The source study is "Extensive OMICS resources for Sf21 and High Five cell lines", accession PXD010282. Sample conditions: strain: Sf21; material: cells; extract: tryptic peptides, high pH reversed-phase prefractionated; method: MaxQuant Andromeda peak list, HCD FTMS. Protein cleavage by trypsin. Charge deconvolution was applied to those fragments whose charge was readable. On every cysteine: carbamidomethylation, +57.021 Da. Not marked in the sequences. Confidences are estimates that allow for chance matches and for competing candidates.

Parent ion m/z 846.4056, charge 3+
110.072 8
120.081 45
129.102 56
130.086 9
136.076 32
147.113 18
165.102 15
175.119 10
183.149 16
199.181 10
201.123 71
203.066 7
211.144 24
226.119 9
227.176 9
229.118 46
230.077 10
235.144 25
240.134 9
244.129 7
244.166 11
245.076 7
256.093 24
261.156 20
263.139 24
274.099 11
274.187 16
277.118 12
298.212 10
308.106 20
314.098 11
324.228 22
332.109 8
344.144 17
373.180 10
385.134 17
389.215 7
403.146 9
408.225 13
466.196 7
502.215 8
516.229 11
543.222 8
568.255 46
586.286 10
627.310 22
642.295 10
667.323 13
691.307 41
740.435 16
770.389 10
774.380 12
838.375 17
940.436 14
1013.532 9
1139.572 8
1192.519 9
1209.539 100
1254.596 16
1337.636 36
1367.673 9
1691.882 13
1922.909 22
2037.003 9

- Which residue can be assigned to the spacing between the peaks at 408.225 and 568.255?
  The observed gap, 160.030, agrees with the residue mass of cysteine (C) with carbamidomethylation, 160.031.

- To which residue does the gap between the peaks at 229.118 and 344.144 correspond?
  A gap of 115.026 fits aspartate (D), residue mass 115.027.

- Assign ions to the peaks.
  120.081	Imm-F
129.102	y1-18
130.086	y1-17
147.113	y1
201.123	a2
203.066	internal-DS
229.118	b2
230.077	internal-DN
244.129	y2-17
245.076	internal-ED
261.156	y2
308.106	internal-CF
314.098	internal-EDS-18
332.109	internal-EDS
344.144	b3
403.146	internal-EDSA
408.225	y3
502.215	b5
543.222	internal-PGDCI
568.255	y4
642.295	internal-PGDCIV
667.323	y5
940.436	y7
1192.519	y10-17
1209.539	y10
1337.636	y11
1922.909	y17

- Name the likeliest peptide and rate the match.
  1) VEDSALGSLDNVKPGDCIVCFNK (prob. 99%)

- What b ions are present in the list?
  b2, b3 and b5.

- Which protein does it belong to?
  ATP-dependent RNA helicase SUV3 homolog, mitochondrial (SFRICE_000004, A0A2H1VGU2, Spodoptera frugiperda), residues 367 to 389 (shared; other genes: 1).